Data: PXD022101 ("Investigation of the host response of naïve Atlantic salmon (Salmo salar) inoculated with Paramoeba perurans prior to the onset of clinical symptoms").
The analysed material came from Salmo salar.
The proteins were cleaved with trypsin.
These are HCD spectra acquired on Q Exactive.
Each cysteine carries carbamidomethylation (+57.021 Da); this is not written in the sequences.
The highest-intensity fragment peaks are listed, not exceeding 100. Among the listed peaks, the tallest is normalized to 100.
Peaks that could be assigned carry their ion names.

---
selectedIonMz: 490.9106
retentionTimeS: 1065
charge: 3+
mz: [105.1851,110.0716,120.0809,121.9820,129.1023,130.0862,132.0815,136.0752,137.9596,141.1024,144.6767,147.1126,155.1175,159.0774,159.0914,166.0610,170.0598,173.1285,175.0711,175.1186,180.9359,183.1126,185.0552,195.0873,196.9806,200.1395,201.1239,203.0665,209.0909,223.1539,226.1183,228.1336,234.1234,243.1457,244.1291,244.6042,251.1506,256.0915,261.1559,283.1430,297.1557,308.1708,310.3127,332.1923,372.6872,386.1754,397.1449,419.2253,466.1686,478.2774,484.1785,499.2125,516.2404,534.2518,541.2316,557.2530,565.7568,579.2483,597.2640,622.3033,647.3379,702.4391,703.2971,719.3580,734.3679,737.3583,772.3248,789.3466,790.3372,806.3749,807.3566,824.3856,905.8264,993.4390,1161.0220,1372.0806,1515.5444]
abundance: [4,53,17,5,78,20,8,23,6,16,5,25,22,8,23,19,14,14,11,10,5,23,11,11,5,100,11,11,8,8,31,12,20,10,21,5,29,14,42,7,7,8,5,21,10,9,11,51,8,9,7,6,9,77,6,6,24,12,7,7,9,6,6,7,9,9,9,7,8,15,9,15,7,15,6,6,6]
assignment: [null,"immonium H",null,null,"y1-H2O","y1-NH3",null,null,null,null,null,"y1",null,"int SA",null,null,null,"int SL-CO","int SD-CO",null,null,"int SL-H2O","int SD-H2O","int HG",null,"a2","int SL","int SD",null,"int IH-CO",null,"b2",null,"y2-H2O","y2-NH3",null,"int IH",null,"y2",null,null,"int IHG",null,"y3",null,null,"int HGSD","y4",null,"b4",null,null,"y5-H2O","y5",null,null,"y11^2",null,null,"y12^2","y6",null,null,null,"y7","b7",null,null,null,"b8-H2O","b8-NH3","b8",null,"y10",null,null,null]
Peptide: NIIHGSDSLDSANK - firm
Cleavages seen: 10 of 13
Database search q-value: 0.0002
Taxon: Salmo salar
Order not fixed by the main ion series: N1-I2, G5-D7